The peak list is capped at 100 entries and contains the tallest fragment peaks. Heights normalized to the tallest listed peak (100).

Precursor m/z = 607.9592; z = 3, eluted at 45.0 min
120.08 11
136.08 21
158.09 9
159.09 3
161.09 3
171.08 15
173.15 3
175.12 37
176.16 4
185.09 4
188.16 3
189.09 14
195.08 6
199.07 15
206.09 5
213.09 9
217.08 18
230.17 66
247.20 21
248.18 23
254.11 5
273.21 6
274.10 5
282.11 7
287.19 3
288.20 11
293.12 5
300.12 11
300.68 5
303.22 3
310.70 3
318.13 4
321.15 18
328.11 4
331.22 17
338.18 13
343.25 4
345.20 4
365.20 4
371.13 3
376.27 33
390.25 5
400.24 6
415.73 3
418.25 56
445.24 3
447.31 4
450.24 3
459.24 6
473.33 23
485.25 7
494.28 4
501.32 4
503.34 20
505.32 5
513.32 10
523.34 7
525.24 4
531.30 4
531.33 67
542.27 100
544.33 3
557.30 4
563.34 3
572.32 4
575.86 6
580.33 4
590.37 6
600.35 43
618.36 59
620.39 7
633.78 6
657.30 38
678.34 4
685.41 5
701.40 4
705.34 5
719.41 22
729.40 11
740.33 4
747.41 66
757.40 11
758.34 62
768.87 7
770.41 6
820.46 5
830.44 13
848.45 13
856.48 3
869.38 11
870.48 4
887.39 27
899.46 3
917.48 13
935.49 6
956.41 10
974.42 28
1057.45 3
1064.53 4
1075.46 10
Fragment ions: 175.12 y1, 338.18 y2, 485.25 y3, 542.27 y4, 657.30 y5, 758.34 y6, 887.39 y7, 974.42 y8, 1075.46 y9, 331.22 b1, 418.25 b2, 531.33 b3, 618.36 b4, 747.41 b5, 848.45 b6, 935.49 b7, 1064.53 b8, 158.09 y1-NH3, 321.15 y2-NH3, 525.24 y4-NH3, 740.33 y6-H2O, 869.38 y7-H2O, 956.41 y8-H2O, 1057.45 y9-H2O, 400.24 b2-H2O, 513.32 b3-H2O, 600.35 b4-H2O, 729.40 b5-H2O, 830.44 b6-H2O, 917.48 b7-H2O, 303.22 a1, 390.25 a2, 503.34 a3, 590.37 a4, 719.41 a5, 820.46 a6, 161.09 internal TS-CO, 171.08 internal TS-H2O, 189.09 internal TS, 199.07 internal SE-H2O, 217.08 internal SE, 274.10 internal TDG, 300.12 internal SET-H2O, 318.13 internal SET, 120.08 immonium F, 136.08 immonium Y, 230.17 tag ion
Possible identities:
1) (+229.16)-TSISETSETDGFYR [99%]
Modified residues: a TMT 6/10/11-plex tag on the N-terminus
Mass error: -4.0 ppm
Explained intensity: 75%
Order taken from the database: none

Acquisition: Organism of origin: Drosophila melanogaster. Sample conditions: run type: fraction series; strain: w1118; material: thorax (skeletal muscle), male; mixed conditions: age 1 week and 8 weeks; fraction: 3. The sample was digested using trypsin. Instrument: Orbitrap Fusion; fragmentation: HCD.